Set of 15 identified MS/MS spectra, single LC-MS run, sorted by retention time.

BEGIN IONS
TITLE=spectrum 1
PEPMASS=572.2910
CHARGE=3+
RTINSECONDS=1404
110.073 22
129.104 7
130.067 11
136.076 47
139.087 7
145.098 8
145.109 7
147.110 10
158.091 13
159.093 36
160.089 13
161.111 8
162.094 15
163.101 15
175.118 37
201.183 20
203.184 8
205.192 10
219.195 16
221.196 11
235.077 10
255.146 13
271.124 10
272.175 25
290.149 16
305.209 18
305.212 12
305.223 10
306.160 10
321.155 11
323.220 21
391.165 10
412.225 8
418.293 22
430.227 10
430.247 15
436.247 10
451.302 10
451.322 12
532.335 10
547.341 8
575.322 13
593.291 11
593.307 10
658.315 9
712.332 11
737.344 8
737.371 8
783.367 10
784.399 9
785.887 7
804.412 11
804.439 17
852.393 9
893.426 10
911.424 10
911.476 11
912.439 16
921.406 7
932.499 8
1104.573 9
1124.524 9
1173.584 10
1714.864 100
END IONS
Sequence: (itraq8)-MRPDQATSWYR [99%]
Modifications: an iTRAQ 8-plex tag on the N-terminus; Elemental formula: C68[13C]7H115N22[15N]O21S; Monoisotopic mass: 1713.8564 Da; Precursor error: -3.0 ppm; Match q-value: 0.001; Source protein: Small integral membrane protein 26 (SMIM26, A0ABI7VWZ7); Taxon: Felis catus
Ions assigned:
136.076 → imm. Y
158.091 → y1-NH3+
159.093 → imm. W
175.118 → y1+
305.209 → intact tag
321.155 → y2-NH3+
436.247 → b1+
575.322 → b2-NH3+
593.291 → y4-H2O+
712.332 → y5+
783.367 → y6+
804.439 → b4+
893.426 → y7-H2O+
911.424 → y7+
932.499 → b5+
1104.573 → b7+
1173.584 → b8-H2O+

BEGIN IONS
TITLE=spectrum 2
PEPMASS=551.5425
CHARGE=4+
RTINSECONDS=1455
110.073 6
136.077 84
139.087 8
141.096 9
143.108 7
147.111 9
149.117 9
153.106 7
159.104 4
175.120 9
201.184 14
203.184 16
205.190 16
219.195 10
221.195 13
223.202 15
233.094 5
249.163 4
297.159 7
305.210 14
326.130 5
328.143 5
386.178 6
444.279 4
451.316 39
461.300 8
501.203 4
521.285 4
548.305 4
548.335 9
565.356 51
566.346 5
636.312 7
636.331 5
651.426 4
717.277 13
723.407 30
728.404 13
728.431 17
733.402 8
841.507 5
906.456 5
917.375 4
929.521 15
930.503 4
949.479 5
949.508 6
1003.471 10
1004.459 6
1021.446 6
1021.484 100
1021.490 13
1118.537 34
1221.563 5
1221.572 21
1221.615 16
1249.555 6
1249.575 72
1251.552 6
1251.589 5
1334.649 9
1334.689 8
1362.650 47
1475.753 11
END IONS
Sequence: (itraq8)-SEDRNDPMLLYNK(itraq8) [99%]
Modifications: an iTRAQ 8-plex tag on the N-terminus and an iTRAQ 8-plex tag on K13; Elemental formula: C81[13C]14H155N25[15N]2O30S; Monoisotopic mass: 2202.1564 Da; Precursor error: -7.0 ppm; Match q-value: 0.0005; Source protein: Neprilysin (MME, A0ABI7WS94); Taxon: Felis catus
Ions assigned:
136.077 → imm. Y
305.210 → intact tag
386.178 → DRN internal
451.316 → y1+
501.203 → DRND internal
521.285 → b2+
548.335 → y2-NH3+
565.356 → y2+
636.312 → b3+
728.431 → y3+
841.507 → y4+
906.456 → b5+
1003.471 → b6-H2O+
1004.459 → b6-NH3+
1021.484 → b6+
1118.537 → b7+
1221.572 → a8+
1249.575 → b8+
1362.650 → b9+
1475.753 → b10+

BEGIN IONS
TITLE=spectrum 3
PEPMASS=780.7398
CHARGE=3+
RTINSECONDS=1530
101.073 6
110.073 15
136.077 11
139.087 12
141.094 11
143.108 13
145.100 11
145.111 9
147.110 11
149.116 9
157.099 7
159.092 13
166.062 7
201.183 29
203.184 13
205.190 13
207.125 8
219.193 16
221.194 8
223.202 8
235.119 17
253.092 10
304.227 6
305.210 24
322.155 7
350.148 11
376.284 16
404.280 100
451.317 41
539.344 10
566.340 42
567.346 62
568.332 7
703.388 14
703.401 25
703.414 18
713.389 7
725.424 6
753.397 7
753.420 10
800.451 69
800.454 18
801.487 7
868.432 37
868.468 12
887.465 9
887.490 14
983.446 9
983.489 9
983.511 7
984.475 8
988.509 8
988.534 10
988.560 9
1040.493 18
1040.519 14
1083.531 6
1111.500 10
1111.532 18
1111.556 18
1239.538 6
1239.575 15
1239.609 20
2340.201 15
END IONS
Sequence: (itraq8)-VYWETGAQITSPHDK(itraq8) [99%]
Modifications: an iTRAQ 8-plex tag on the N-terminus and an iTRAQ 8-plex tag on K15; Elemental formula: C92[13C]14H162N26[15N]2O31; Monoisotopic mass: 2339.2371 Da; Precursor error: -16.9 ppm; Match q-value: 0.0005; Source protein: Phosphoglucomutase 2 like 1 (PGM2L1, A0ABI7YCV8); Taxon: Felis catus
Ions assigned:
110.073 → imm. H
136.077 → imm. Y
159.092 → imm. W
207.125 → PH-CO internal
235.119 → PH internal
253.092 → HD internal
305.210 → intact tag
322.155 → YW-CO internal
350.148 → YW internal
376.284 → a1+
404.280 → b1+
451.317 → y1+
539.344 → a2+
566.340 → y2+
567.346 → b2+
703.401 → y3+
725.424 → a3+
753.420 → b3+
800.454 → y4+
887.465 → y13++
887.490 → y5+
983.511 → b5+
988.534 → y6+
1040.519 → b6+
1111.556 → b7+
1239.609 → b8+

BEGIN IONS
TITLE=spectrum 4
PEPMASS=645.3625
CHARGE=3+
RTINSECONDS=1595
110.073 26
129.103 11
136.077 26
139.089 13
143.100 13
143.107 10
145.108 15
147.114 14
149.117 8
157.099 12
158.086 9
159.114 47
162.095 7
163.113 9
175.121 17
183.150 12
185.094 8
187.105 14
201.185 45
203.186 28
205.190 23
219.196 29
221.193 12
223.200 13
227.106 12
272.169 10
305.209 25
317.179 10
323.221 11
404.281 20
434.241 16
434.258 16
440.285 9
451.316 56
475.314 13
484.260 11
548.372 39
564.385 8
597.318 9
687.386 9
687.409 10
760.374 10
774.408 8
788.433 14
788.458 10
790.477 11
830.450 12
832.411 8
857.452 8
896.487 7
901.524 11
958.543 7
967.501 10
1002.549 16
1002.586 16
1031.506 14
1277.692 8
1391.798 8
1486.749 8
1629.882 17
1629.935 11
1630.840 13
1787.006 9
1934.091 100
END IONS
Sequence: (itraq8)-EYYDRLPELK(itraq8) [90%]
Modifications: an iTRAQ 8-plex tag on the N-terminus and an iTRAQ 8-plex tag on K10; Elemental formula: C75[13C]14H140N20[15N]2O25; Monoisotopic mass: 1933.0770 Da; Precursor error: -5.9 ppm; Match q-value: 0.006; Source protein: Alpha-1,4 glucan phosphorylase (PYGL, A0ABI7VWS2); Taxon: Felis catus
Ions assigned:
136.077 → imm. Y
305.209 → intact tag
434.258 → b1+
451.316 → y1+
597.318 → b2+
760.374 → b3+
1031.506 → b5+

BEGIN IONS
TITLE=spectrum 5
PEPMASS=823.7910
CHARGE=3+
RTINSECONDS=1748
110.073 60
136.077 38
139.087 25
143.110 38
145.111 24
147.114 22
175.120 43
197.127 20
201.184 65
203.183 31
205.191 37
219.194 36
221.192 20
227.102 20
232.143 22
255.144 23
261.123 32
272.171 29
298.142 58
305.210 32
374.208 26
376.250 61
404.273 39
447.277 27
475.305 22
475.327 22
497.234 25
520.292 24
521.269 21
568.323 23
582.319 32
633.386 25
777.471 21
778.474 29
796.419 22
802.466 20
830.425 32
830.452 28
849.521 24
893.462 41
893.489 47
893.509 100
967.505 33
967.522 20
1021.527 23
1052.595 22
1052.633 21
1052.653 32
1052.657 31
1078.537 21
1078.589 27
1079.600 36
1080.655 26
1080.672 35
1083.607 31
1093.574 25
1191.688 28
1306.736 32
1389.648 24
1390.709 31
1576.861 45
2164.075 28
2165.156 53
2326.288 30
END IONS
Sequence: (itraq8)-AAPRPSPVPEAAQPYLFTPR [90%]
Modifications: an iTRAQ 8-plex tag on the N-terminus; Elemental formula: C107[13C]7H177N30[15N]O30; Monoisotopic mass: 2468.3483 Da; Precursor error: +1.2 ppm; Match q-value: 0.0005; Source protein: Myosin heavy chain 14 (MYH14, A0ABI8A7B1); Taxon: Felis catus
Ions assigned:
136.077 → imm. Y
175.120 → y1+
255.144 → y2-NH3+
272.171 → y2+
298.142 → PEA internal
305.210 → intact tag
374.208 → PYL internal
376.250 → b1+
497.234 → PEAAQ internal
520.292 → y4+
582.319 → y10++
893.489 → y7+
1021.527 → y8+
1052.653 → a8+
1080.655 → b8+
1306.736 → b10+
1576.861 → b13+

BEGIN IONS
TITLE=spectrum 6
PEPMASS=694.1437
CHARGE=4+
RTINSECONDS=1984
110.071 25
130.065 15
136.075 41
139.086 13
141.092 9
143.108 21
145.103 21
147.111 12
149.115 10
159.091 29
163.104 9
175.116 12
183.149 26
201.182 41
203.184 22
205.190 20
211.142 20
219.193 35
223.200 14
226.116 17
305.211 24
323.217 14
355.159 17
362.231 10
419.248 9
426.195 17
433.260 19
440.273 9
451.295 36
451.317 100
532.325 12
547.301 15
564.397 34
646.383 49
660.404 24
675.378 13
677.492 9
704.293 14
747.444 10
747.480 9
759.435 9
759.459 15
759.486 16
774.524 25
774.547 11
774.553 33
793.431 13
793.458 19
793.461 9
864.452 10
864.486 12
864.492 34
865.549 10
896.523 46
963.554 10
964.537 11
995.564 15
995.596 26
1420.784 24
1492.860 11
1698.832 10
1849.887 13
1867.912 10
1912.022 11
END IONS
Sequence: (itraq8)-NQIVHVPQEAYDSTLPLIK(itraq8) [99%]
Modifications: an iTRAQ 8-plex tag on the N-terminus and an iTRAQ 8-plex tag on K19; Elemental formula: C112[13C]14H205N31[15N]2O36; Monoisotopic mass: 2772.5635 Da; Precursor error: -6.4 ppm; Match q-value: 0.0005; Source protein: non-specific serine/threonine protein kinase (CDC42BPB, A0ABI7X6C2); Taxon: Felis catus
Ions assigned:
110.071 → imm. H
136.075 → imm. Y
305.211 → intact tag
355.159 → PQE internal
419.248 → b1+
426.195 → PQEA internal
451.317 → y1+
564.397 → y2+
660.404 → b3+
675.378 → b9++
677.492 → y3+
704.293 → PQEAYD internal
759.459 → b4+
774.547 → y4+
896.523 → b5+
995.596 → b6+
1420.784 → b10+

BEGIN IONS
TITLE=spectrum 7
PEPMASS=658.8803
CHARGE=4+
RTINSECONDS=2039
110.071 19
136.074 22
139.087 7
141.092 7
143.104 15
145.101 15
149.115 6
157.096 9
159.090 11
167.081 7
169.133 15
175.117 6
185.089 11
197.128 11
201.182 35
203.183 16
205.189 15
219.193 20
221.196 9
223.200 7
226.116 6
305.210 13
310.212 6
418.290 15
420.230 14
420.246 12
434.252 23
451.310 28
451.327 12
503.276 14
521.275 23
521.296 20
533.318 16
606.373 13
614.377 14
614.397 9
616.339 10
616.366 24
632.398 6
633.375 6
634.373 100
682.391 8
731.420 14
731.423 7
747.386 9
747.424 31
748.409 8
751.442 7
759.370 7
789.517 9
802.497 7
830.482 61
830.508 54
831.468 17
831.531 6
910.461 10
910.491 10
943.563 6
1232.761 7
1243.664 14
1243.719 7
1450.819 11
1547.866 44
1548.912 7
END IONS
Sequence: (itraq8)-ESLPVIAAPSMWTRPQIK(itraq8) [99%]
Modifications: an iTRAQ 8-plex tag on the N-terminus and an iTRAQ 8-plex tag on K18; Elemental formula: C106[13C]14H198N30[15N]2O31S; Monoisotopic mass: 2631.5032 Da; Precursor error: -4.2 ppm; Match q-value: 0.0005; Source protein: Acyl-CoA binding domain containing 3 (ACBD3, A0ABI7WT68); Taxon: Felis catus
Ions assigned:
159.090 → imm. W
305.210 → intact tag
310.212 → LPV internal
434.252 → b1+
451.310 → y1+
503.276 → b2-H2O+
521.296 → b2+
606.373 → a3+
616.366 → b3-H2O+
634.373 → b3+
682.391 → y8++
731.423 → b4+
789.517 → y4+
802.497 → a5+
830.482 → b5+
943.563 → b6+
1232.761 → y7+
1450.819 → y9+
1547.866 → y10+

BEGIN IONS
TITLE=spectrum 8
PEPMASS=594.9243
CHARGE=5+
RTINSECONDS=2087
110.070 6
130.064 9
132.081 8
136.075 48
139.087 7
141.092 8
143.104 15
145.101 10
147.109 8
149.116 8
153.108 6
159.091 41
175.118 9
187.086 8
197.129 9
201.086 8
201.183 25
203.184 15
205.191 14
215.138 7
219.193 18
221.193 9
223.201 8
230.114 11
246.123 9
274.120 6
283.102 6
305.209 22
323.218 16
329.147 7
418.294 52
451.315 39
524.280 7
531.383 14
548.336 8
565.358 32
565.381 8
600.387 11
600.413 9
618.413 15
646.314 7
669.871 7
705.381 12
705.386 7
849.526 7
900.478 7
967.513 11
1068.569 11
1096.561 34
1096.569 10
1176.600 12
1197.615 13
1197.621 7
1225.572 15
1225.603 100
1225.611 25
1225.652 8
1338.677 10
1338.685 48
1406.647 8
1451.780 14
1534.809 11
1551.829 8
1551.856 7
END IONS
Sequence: (itraq8)-ERDVYEELLTQAEIQGNINK(itraq8) [90%]
Modifications: an iTRAQ 8-plex tag on the N-terminus and an iTRAQ 8-plex tag on K20; Elemental formula: C115[13C]14H212N34[15N]2O43; Monoisotopic mass: 2969.5919 Da; Precursor error: -2.3 ppm; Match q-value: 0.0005; Source protein: IQ motif containing GTPase activating protein 1 (IQGAP1, A0ABI7Y4J9); Taxon: Felis catus
Ions assigned:
136.075 → imm. Y
329.147 → QAE internal
451.315 → y1+
548.336 → y2-NH3+
565.358 → y2+
705.381 → b3+
849.526 → y5+
967.513 → b5+
1068.569 → a6+
1096.561 → b6+
1225.603 → b7+
1338.685 → b8+
1451.780 → b9+
1534.809 → b10-H2O+

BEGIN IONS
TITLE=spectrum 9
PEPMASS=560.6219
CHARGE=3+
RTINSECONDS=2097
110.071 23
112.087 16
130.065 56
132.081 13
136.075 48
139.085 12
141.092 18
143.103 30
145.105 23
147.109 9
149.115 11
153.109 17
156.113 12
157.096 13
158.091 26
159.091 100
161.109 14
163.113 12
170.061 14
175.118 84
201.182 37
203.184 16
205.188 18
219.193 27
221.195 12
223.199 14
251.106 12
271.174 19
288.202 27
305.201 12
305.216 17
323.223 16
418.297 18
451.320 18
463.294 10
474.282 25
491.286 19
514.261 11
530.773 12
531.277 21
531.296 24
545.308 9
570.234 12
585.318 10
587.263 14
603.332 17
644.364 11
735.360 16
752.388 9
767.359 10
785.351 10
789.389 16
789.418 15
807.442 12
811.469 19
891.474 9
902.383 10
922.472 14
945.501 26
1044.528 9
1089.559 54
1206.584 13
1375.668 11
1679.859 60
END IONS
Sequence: (itraq8)-WEDRWEWLR [99%]
Modifications: an iTRAQ 8-plex tag on the N-terminus; Elemental formula: C72[13C]7H110N21[15N]O19; Monoisotopic mass: 1678.8523 Da; Precursor error: -5.0 ppm; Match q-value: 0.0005; Source protein: Spectrin beta chain (SPTBN1, A0ABI7VQT8); Taxon: Felis catus
Ions assigned:
112.087 → imm. R-NH3
158.091 → y1-NH3+
159.091 → imm. W
175.118 → y1+
271.174 → y2-NH3+
288.202 → y2+
463.294 → a1+
474.282 → y3+
491.286 → b1+
530.773 → y7++
585.318 → y4-H2O+
603.332 → y4+
735.360 → b3+
789.418 → y5+
891.474 → b4+
945.501 → y6+
1206.584 → b6+
1679.859 → precursor+

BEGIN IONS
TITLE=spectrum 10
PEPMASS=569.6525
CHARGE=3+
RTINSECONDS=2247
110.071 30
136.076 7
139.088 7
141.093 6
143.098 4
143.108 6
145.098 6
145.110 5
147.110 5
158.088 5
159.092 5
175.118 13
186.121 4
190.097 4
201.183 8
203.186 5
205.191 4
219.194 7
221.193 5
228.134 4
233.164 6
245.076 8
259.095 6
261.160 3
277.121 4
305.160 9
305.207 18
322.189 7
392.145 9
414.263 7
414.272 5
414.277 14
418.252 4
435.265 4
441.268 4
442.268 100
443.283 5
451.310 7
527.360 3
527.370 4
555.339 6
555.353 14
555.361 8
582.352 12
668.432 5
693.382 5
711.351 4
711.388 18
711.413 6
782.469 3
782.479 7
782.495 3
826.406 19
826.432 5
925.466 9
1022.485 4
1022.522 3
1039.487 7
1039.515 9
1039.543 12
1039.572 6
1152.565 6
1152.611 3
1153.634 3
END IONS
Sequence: (itraq8)-HLLNVDEFLFR [99%]
Modifications: an iTRAQ 8-plex tag on the N-terminus; Elemental formula: C73[13C]7H123N20[15N]O20; Monoisotopic mass: 1705.9458 Da; Precursor error: -6.0 ppm; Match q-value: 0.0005; Source protein: Ring finger protein 213 (RNF213, A0ABI7Z923); Taxon: Felis catus
Ions assigned:
110.071 → imm. H
175.118 → y1+
228.134 → LN internal
233.164 → FL-CO internal
245.076 → DE internal
261.160 → FL internal
305.160 → y2-NH3+
322.189 → y2+
392.145 → DEF internal
414.277 → a1+
418.252 → y3-NH3+
435.265 → y3+
441.268 → b5++
442.268 → b1+
527.360 → a2+
555.353 → b2+
668.432 → b3+
693.382 → b9++
711.388 → y5+
782.479 → b4+
826.406 → y6+
925.466 → y7+
1022.485 → y8-NH3+
1039.515 → y8+
1152.611 → y9+

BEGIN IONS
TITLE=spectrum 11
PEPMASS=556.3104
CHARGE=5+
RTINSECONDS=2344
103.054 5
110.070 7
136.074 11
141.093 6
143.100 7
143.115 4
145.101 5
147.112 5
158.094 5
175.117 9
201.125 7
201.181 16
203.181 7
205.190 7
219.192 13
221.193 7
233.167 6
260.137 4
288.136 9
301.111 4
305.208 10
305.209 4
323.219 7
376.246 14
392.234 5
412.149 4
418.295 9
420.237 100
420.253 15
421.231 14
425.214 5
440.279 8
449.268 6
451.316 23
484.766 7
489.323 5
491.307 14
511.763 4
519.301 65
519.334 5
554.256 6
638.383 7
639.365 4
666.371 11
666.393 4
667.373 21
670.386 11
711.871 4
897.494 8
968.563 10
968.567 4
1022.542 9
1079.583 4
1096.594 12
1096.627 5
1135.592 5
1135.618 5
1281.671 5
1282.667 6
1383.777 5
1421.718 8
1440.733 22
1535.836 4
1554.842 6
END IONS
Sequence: (itraq8)-LHDINAQLVEDQGFLDTLK(itraq8) [90%]
Modifications: an iTRAQ 8-plex tag on the N-terminus and an iTRAQ 8-plex tag on K19; Elemental formula: C110[13C]14H201N31[15N]2O38; Monoisotopic mass: 2776.5221 Da; Precursor error: -2.3 ppm; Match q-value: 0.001; Source protein: AP complex subunit beta (AP1B1, A0ABI7ZF95); Taxon: Felis catus
Ions assigned:
110.070 → imm. H
305.209 → intact tag
392.234 → b4++
418.295 → b1+
451.316 → y1+
670.386 → b3+
897.494 → b5+
968.563 → b6+
1079.583 → b7-NH3+
1096.594 → b7+

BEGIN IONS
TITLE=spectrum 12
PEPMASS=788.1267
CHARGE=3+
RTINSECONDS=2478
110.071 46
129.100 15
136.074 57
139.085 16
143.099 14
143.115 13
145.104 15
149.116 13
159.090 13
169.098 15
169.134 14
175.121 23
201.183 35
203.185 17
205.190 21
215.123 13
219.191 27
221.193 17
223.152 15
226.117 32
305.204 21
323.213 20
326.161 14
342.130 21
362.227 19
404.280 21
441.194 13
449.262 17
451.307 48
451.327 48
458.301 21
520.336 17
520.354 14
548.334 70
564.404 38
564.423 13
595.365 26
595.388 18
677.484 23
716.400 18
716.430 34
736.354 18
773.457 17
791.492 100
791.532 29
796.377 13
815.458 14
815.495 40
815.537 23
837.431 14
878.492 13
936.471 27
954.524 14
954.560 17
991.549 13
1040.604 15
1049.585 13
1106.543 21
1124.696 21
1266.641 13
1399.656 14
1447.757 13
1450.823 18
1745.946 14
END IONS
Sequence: (itraq8)-GVC(cam)DTVLGLLDTHLIK(itraq8) [90%]
Modifications: an iTRAQ 8-plex tag on the N-terminus, carbamidomethylation on C3 and an iTRAQ 8-plex tag on K16; Elemental formula: C91[13C]14H180N26[15N]2O30S; Monoisotopic mass: 2361.3551 Da; Precursor error: +1.3 ppm; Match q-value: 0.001; Source protein: 14-3-3 domain-containing protein (SFN, A0ABI8A695); Taxon: Felis catus
Ions assigned:
110.071 → imm. H
362.227 → b1+
451.327 → y1+
458.301 → y5++
564.404 → y2+
677.484 → y3+
736.354 → b4+
936.471 → b6+
1447.757 → b11+

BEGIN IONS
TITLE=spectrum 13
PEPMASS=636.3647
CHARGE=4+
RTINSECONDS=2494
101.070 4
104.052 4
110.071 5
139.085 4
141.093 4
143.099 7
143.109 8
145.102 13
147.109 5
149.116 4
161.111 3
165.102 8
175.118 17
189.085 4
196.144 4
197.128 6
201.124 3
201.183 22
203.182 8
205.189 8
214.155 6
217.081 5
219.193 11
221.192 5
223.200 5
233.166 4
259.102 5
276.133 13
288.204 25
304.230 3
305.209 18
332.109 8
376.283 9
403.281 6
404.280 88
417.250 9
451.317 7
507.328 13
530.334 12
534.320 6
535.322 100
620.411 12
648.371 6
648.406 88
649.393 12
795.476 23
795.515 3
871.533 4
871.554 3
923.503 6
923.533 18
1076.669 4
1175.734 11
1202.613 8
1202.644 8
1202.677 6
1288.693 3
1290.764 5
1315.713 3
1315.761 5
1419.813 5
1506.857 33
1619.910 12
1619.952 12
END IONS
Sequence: (itraq8)-VMLFQISEDVNK(itraq8)LELR [99%]
Modifications: an iTRAQ 8-plex tag on the N-terminus and an iTRAQ 8-plex tag on K12; Elemental formula: C100[13C]14H192N28[15N]2O32S; Monoisotopic mass: 2541.4450 Da; Precursor error: -6.0 ppm; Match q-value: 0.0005
Ions assigned:
101.070 → imm. Q
104.052 → imm. M
175.118 → y1+
201.124 → IS internal
217.081 → SE internal
276.133 → FQ internal
288.204 → y2+
332.109 → SED internal
376.283 → a1+
404.280 → b1+
417.250 → y3+
507.328 → a2+
530.334 → y4+
535.322 → b2+
620.411 → a3+
648.406 → b3+
795.476 → b4+
923.533 → b5+
1076.669 → y6+
1175.734 → y7+
1290.764 → y8+
1419.813 → y9+
1506.857 → y10+
1619.910 → y11+

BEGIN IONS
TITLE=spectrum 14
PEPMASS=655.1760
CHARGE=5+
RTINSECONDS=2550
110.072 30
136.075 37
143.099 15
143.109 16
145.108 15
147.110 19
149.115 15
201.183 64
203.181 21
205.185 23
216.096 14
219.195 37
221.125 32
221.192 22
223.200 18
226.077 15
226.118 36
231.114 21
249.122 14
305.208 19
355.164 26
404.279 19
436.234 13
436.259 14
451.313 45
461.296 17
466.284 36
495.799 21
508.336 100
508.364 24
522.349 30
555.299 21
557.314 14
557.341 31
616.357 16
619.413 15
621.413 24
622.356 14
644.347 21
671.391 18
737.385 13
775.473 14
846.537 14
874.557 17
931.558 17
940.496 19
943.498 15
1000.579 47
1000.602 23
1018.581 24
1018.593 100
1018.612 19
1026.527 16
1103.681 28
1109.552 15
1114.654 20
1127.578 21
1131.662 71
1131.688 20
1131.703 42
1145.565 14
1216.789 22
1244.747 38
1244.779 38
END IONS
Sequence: (itraq8)-RVTNVGSLLLTPQENESLFTFLGK(itraq8) [90%]
Modifications: an iTRAQ 8-plex tag on the N-terminus and an iTRAQ 8-plex tag on K24; Elemental formula: C134[13C]14H243N37[15N]2O43; Monoisotopic mass: 3270.8437 Da; Precursor error: -0.0 ppm; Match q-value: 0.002; Source protein: WASP like actin nucleation promoting factor (WASL, A0ABI7W1E7); Taxon: Felis catus
Ions assigned:
451.313 → y1+
466.284 → b6++
508.336 → y2+
557.341 → b8-H2O++
621.413 → y3+
775.473 → b4+
846.537 → a5+
874.557 → b5+
931.558 → b6+
1000.579 → b7-H2O+
1018.593 → b7+
1103.681 → a8+
1114.654 → b8-NH3+
1131.688 → b8+
1244.747 → b9+

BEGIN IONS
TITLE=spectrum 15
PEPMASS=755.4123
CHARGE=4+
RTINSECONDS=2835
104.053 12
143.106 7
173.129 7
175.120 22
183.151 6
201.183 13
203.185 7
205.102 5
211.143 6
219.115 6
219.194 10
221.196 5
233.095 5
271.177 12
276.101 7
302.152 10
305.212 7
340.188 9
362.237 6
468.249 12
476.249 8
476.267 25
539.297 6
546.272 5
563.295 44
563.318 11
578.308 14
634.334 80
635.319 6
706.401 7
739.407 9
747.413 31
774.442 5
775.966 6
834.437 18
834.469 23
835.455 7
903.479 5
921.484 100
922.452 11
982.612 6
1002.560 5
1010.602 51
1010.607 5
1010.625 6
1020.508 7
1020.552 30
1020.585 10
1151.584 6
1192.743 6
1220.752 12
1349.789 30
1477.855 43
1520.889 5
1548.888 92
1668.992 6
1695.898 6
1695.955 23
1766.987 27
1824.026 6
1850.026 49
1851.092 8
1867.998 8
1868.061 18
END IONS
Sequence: (itraq8)-GSEK(itraq8)PLEQAFATMVSSLASGMIR [99%]
Modifications: an iTRAQ 8-plex tag on the N-terminus and an iTRAQ 8-plex tag on K4; Elemental formula: C117[13C]14H220N34[15N]2O40S2; Monoisotopic mass: 3017.6139 Da; Precursor error: +2.0 ppm; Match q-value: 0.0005; Source protein: Phosphatidylinositol-3-phosphatase SAC1 (SACM1L, A0ABI8ALI2); Taxon: Felis catus
Ions assigned:
104.053 → imm. M
175.120 → y1+
183.151 → PL-CO internal
205.102 → TM-CO internal
211.143 → PL internal
219.115 → AF internal
233.095 → TM internal
271.177 → y2-NH3+
276.101 → SGM internal
302.152 → GMI internal
305.212 → intact tag
340.188 → PLE internal
362.237 → b1+
468.249 → PLEQ internal
476.267 → y4+
546.272 → y5-NH3+
563.295 → y5+
578.308 → b3+
634.334 → y6+
747.413 → y7+
834.437 → y8+
903.479 → y9-H2O+
921.484 → y9+
982.612 → a4+
1002.560 → y10-H2O+
1010.607 → b4+
1020.552 → y10+
1151.584 → y11+
1220.752 → b6+
1349.789 → b7+
1477.855 → b8+
1520.889 → a9+
1548.888 → b9+
1695.955 → b10+
1766.987 → b11+
1850.026 → b12-H2O+
1868.061 → b12+

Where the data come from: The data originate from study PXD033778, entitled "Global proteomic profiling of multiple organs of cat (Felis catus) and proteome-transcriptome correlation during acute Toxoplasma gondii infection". The sample comes from Felis catus. Recorded for this sample: time: 7 days post-infection. For digestion, trypsin was used. Instrument of acquisition: TripleTOF 5600.